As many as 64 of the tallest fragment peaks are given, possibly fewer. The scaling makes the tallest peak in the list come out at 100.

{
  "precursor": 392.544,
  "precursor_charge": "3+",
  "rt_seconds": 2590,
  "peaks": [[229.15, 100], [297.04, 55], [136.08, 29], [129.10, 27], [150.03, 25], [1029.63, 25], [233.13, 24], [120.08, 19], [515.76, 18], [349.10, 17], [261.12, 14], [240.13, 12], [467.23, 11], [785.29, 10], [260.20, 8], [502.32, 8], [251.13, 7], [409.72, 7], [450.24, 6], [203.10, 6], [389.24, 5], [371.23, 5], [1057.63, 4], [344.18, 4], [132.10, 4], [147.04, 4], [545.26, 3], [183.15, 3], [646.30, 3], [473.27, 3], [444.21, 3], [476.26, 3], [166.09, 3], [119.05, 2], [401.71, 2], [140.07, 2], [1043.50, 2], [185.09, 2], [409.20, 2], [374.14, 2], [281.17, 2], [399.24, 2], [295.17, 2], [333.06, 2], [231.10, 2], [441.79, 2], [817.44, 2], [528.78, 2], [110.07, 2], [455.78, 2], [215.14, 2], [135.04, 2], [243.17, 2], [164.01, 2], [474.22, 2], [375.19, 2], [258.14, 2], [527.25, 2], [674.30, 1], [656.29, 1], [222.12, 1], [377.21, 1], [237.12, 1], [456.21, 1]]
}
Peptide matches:
#1 TEKDAELEKL 90%
Formula: C50H86N12O20 | Calculated mass: 1174.6081 Da | Explained intensity: 11% | Bond coverage: 8 of 9 | Source protein: CAP-Gly domain-containing linker protein 1 (CLIP1, P30622) | Protein positions: 1243-1252 | Taxon: Homo sapiens | Order taken from the database: T1-E2
Peaks accounted for:
260.20,y2
502.32,y4
203.10,a2
389.24,y3
371.23,y3-H2O
132.10,y1
545.26,b5
646.30,a6
473.27,y8++
231.10,b2
817.44,y7
528.78,y9-H2O++
243.17,y2-NH3
474.22,b4
527.25,b5-H2O
674.30,b6
656.29,b6-H2O
456.21,b4-H2O

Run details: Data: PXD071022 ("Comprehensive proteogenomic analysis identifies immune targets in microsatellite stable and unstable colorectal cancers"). organism=Homo sapiens. Keep in mind that nobody digested this sample with a protease before measuring it. Mass spectrometer: Orbitrap Ascend.